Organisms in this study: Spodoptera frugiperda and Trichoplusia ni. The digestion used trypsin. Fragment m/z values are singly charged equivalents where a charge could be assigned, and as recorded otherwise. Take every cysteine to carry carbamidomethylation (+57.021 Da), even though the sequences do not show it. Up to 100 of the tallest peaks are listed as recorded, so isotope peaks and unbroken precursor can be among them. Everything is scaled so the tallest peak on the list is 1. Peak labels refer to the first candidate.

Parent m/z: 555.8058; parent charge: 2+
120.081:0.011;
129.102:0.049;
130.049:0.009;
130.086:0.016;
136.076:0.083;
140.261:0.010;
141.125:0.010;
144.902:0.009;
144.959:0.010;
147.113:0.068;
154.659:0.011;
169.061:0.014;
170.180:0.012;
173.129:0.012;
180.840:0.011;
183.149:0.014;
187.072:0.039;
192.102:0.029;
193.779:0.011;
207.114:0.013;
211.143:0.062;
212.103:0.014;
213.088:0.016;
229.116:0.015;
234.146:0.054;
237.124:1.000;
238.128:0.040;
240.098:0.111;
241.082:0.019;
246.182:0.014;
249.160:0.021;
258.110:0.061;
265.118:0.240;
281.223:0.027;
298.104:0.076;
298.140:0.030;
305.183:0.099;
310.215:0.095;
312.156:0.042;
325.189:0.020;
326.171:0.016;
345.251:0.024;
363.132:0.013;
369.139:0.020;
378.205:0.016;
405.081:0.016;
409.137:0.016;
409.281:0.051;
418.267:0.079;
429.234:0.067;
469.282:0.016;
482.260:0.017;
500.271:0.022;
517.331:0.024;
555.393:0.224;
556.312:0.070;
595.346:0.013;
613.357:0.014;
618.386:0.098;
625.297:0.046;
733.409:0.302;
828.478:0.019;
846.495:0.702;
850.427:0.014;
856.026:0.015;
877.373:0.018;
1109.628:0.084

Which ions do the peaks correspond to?
147.113 (y1); 234.146 (y2); 305.183 (y3); 418.267 (y4); 517.331 (y5); 618.386 (y6); 733.409 (y7); 846.495 (y8); 265.118 (b2); 378.205 (b3); 129.102 (y1-18); 130.086 (y1-17); 828.478 (y8-18); 237.124 (a2); 229.116 (int LD); 429.234 (int LDTV); 136.076 (immonium Y); 238.128 (a2 iso1)

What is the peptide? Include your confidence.
TYLDTVLASK (almost certain, 99%)

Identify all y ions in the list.
y1, y2, y3, y4, y5, y6, y7 and y8.